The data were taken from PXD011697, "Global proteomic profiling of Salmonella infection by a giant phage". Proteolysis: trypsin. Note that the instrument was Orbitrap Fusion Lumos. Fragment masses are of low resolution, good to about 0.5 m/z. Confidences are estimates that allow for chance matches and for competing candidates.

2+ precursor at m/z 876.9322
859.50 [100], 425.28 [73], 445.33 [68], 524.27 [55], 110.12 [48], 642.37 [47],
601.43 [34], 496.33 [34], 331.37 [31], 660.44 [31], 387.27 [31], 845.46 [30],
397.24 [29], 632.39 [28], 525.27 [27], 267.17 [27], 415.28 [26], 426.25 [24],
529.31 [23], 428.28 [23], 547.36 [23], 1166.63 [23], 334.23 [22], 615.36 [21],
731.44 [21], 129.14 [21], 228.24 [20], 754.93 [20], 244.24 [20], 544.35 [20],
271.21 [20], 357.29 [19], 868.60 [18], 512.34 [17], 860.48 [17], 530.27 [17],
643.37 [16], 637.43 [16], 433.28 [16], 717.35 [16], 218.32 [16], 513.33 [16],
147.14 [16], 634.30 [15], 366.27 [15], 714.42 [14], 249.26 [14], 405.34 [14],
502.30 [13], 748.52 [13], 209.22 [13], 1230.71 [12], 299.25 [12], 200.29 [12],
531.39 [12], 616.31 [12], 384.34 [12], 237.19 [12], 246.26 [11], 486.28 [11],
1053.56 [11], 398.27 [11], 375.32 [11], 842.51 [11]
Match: SAEHVLTM[+15.9949]LNEHEVK (confident)
Chemical formula: C74H121N21O26S
Theoretical neutral mass: 1751.8512 Da
Mass error: -0.8 ppm
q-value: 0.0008
Precursor neutral mass: 1751.850 Da
Order not shown by the fragments: S1-H4, T7-E11
Annotated peaks:
859.50 [100] = n/a, 425.28 [73] = b4, 445.33 [68] = n/a, 524.27 [55] = b5, 110.12 [48] = H immonium, 642.37 [47] = n/a,
601.43 [34] = n/a, 496.33 [34] = a5, 331.37 [31] = n/a, 660.44 [31] = n/a, 387.27 [31] = n/a, 845.46 [30] = n/a,
397.24 [29] = a4, 632.39 [28] = n/a, 525.27 [27] = n/a, 267.17 [27] = n/a, 415.28 [26] = n/a, 426.25 [24] = b4 isotope,
529.31 [23] = n/a, 428.28 [23] = n/a, 547.36 [23] = n/a, 1166.63 [23] = n/a, 334.23 [22] = n/a, 615.36 [21] = y10++,
731.44 [21] = n/a, 129.14 [21] = y1-H2O, 228.24 [20] = y2-H2O, 754.93 [20] = n/a, 244.24 [20] = n/a, 544.35 [20] = n/a,
271.21 [20] = n/a, 357.29 [19] = y3-H2O, 868.60 [18] = n/a, 512.34 [17] = y4, 860.48 [17] = n/a, 530.27 [17] = n/a,
643.37 [16] = n/a, 637.43 [16] = b6, 433.28 [16] = n/a, 717.35 [16] = n/a, 218.32 [16] = n/a, 513.33 [16] = n/a,
147.14 [16] = y1, 634.30 [15] = n/a, 366.27 [15] = n/a, 714.42 [14] = n/a, 249.26 [14] = n/a, 405.34 [14] = n/a,
502.30 [13] = n/a, 748.52 [13] = n/a, 209.22 [13] = n/a, 1230.71 [12] = n/a, 299.25 [12] = n/a, 200.29 [12] = n/a,
531.39 [12] = n/a, 616.31 [12] = n/a, 384.34 [12] = n/a, 237.19 [12] = n/a, 246.26 [11] = y2, 486.28 [11] = n/a,
1053.56 [11] = n/a, 398.27 [11] = n/a, 375.32 [11] = y3, 842.51 [11] = n/a